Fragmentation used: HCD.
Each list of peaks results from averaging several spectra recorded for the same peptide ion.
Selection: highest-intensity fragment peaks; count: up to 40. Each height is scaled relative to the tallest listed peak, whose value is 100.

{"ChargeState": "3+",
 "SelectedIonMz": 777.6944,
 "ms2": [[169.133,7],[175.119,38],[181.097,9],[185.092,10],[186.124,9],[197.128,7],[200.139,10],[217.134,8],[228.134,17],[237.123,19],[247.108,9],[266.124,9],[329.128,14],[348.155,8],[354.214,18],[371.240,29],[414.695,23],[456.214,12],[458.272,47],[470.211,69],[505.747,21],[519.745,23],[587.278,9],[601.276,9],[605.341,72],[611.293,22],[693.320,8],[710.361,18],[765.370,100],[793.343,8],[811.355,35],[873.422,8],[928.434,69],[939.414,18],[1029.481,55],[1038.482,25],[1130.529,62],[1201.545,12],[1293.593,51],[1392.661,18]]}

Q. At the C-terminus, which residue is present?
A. R, arginine.

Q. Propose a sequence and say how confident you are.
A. C(pyrocam)GKPFTHQVYTTYC(cam)FSPVR
Estimated confidence: confident

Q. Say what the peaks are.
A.
| m/z | ion |
|---|---|
| 175.119 | y1 |
| 371.240 | y3 |
| 186.124 | y3(2+) |
| 458.272 | y4 |
| 605.341 | y5 |
| 765.370 | y6 |
| 928.434 | y7 |
| 1029.481 | y8 |
| 1130.529 | y9 |
| 1293.593 | y10 |
| 1392.661 | y11 |
| 329.128 | b3 |
| 811.355 | b7 |
| 939.414 | b8 |
| 470.211 | b8(2+) |
| 1038.482 | b9 |
| 519.745 | b9(2+) |
| 1201.545 | b10 |
| 601.276 | b10(2+) |
| 354.214 | y3-NH3 |
| 793.343 | b7-H2O |
| 693.320 | b12-H2O(2+) |
| 169.133 | int. PV-CO |
| 185.092 | int. SP |
| 197.128 | int. PV |
| 200.139 | int. QV-CO |
| 228.134 | int. QV |
| 266.124 | int. HQ |
| 611.293 | int. PFTHQ |
| 710.361 | int. PFTHQV |

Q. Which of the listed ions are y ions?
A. y1, y3, y4, y5, y6, y7, y8, y9, y10 and y11.

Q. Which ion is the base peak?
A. For m/z 765.370, the assignment is y6: the last 6 residues (CFSPVR), charge 1+.

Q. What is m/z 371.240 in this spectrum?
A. Assignment for m/z 371.240: y3, i.e. the last 3 residues (PVR), charge 1+.